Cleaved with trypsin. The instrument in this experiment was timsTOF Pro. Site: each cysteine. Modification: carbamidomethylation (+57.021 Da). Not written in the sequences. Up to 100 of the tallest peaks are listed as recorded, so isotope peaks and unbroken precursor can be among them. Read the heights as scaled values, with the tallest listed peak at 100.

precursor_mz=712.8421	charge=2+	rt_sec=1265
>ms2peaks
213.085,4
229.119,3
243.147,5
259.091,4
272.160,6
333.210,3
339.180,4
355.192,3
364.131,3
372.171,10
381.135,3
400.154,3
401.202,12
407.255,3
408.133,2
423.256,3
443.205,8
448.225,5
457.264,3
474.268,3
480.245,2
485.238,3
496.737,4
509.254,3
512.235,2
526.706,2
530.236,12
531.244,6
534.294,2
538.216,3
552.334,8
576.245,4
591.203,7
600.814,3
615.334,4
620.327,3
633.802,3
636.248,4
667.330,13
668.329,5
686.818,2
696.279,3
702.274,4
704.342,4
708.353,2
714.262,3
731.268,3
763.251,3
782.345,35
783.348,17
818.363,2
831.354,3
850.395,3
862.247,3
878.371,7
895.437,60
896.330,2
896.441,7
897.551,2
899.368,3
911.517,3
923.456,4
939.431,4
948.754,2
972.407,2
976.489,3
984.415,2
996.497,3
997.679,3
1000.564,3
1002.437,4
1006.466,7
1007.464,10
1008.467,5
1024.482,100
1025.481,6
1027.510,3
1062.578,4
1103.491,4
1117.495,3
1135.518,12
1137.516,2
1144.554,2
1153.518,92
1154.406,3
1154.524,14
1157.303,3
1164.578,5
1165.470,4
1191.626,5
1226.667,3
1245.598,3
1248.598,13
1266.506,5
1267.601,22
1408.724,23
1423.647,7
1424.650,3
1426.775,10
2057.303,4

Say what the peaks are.
423.26 y3, 667.33 y5, 782.35 y6, 895.44 y7, 448.23 y7++, 1024.48 y8, 1153.52 y9, 633.80 y10++, 272.16 b3, 401.20 b4, 530.24 b5, 1002.44 b9, 1165.47 b10, 534.29 y4-H2O, 1006.47 y8-H2O, 1007.46 y8-NH3, 1135.52 y9-H2O, 1248.60 y10-H2O, 512.24 b5-H2O, 984.42 b9-H2O, 704.34 parent-NH3++, 229.12 int LD, 259.09 int EE, 531.24 b5 13C, 668.33 y5 13C, 783.35 y6 13C, 896.44 y7 13C, 1008.47 y8-NH3 13C, 1025.48 y8 13C, 1154.52 y9 13C

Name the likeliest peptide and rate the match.
- SALEELDDEYLK	very high, 99%

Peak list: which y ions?
y3, y5, y6, y7, y8, y9 and y10.